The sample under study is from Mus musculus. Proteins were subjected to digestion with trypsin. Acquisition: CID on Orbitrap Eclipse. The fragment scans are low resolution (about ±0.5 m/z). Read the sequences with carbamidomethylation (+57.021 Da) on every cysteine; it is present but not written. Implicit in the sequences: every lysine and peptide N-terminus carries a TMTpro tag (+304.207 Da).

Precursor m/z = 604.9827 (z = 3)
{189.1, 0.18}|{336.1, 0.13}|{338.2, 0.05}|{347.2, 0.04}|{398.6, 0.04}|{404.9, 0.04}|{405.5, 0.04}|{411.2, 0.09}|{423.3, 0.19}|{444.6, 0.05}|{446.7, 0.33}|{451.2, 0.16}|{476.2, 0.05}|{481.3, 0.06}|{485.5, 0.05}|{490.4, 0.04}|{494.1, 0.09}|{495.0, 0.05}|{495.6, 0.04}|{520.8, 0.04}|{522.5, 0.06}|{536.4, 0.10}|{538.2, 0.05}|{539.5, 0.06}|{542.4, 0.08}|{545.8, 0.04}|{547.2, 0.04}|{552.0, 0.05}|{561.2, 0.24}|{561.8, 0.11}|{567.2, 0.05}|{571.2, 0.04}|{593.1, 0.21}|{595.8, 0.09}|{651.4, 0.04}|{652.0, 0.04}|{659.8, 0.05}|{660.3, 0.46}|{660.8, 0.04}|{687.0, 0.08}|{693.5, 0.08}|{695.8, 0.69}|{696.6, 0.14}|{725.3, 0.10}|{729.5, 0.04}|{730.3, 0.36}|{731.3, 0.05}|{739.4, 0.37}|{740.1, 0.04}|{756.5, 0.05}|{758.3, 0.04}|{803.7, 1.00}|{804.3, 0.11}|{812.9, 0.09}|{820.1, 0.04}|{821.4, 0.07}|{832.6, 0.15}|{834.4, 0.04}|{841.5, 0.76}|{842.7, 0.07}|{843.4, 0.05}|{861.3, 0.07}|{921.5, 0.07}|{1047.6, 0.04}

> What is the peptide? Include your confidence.
1. GDTDQASNILASFGL: 99%

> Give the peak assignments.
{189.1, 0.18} y(2)|{336.1, 0.13} y(3)|{338.2, 0.05} unknown|{347.2, 0.04} unknown|{398.6, 0.04} unknown|{404.9, 0.04} unknown|{405.5, 0.04} unknown|{411.2, 0.09} b(5)^2+|{423.3, 0.19} y(4)|{444.6, 0.05} unknown|{446.7, 0.33} b(6)^2+|{451.2, 0.16} unknown|{476.2, 0.05} y(5)-18|{481.3, 0.06} unknown|{485.5, 0.05} unknown|{490.4, 0.04} b(7)^2+|{494.1, 0.09} y(5)|{495.0, 0.05} unknown|{495.6, 0.04} unknown|{520.8, 0.04} unknown|{522.5, 0.06} unknown|{536.4, 0.10} unknown|{538.2, 0.05} unknown|{539.5, 0.06} unknown|{542.4, 0.08} unknown|{545.8, 0.04} unknown|{547.2, 0.04} b(8)^2+|{552.0, 0.05} unknown|{561.2, 0.24} unknown|{561.8, 0.11} unknown|{567.2, 0.05} unknown|{571.2, 0.04} unknown|{593.1, 0.21} unknown|{595.8, 0.09} unknown|{651.4, 0.04} unknown|{652.0, 0.04} unknown|{659.8, 0.05} unknown|{660.3, 0.46} b(10)^2+|{660.8, 0.04} unknown|{687.0, 0.08} unknown|{693.5, 0.08} unknown|{695.8, 0.69} b(11)^2+|{696.6, 0.14} unknown|{725.3, 0.10} unknown|{729.5, 0.04} unknown|{730.3, 0.36} b(12)-18^2+|{731.3, 0.05} unknown|{739.4, 0.37} b(12)^2+|{740.1, 0.04} unknown|{756.5, 0.05} unknown|{758.3, 0.04} unknown|{803.7, 1.00} b(13)-18^2+|{804.3, 0.11} unknown|{812.9, 0.09} b(13)^2+|{820.1, 0.04} unknown|{821.4, 0.07} b(5)|{832.6, 0.15} b(14)-18^2+|{834.4, 0.04} y(8)|{841.5, 0.76} b(14)^2+|{842.7, 0.07} unknown|{843.4, 0.05} unknown|{861.3, 0.07} unknown|{921.5, 0.07} y(9)|{1047.6, 0.04} unknown

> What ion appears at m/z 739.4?
Peak at m/z 739.4, assigned b(12)^2+: the first 12 residues (GDTDQASNILAS), charge 2+.

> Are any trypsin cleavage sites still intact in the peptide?
The peptide contains none.